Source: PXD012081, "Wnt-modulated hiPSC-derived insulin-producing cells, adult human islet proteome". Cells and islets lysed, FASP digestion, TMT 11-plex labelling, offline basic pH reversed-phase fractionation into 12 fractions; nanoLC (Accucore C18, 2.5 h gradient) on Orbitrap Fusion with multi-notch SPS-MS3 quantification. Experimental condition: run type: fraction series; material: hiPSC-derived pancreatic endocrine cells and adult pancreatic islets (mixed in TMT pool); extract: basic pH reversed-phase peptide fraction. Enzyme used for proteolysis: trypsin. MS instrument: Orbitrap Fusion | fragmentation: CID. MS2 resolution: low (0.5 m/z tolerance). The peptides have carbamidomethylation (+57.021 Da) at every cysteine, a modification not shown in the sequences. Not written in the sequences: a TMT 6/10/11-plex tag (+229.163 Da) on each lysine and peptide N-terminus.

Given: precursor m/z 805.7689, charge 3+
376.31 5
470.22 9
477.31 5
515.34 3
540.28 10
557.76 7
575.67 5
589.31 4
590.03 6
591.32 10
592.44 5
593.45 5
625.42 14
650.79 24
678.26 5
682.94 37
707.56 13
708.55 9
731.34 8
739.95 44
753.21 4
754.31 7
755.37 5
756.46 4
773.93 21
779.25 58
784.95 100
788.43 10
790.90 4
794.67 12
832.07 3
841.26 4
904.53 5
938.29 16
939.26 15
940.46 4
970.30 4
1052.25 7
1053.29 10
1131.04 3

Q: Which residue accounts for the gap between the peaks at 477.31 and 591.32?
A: They sit 114.01 apart, and that matches asparagine (N) (residue mass 114.04).

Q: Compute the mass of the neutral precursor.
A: 2414.285 Da, obtained as 3 × (m/z − 1.00728).

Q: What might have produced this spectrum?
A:
* KLCAM[Oxidation]VADNPSYNTK	99%

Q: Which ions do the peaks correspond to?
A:
  376.31 y1
  477.31 y2
  540.28 b5 2+
  589.31 b6 2+
  591.32 y3
  592.44 y3 isotope
  754.31 y4
  779.25 b10-H2O 2+ or b10-NH3 2+
  841.26 y5
  938.29 y6
  1052.25 y7

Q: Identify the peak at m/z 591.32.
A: For m/z 591.32, the assignment is y3: the last 3 residues (NTK), charge 1+.

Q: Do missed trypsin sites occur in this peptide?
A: The enzyme failed to cut after K1, giving a count of 1.

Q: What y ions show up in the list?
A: y1, y2, y3, y4, y5, y6 and y7.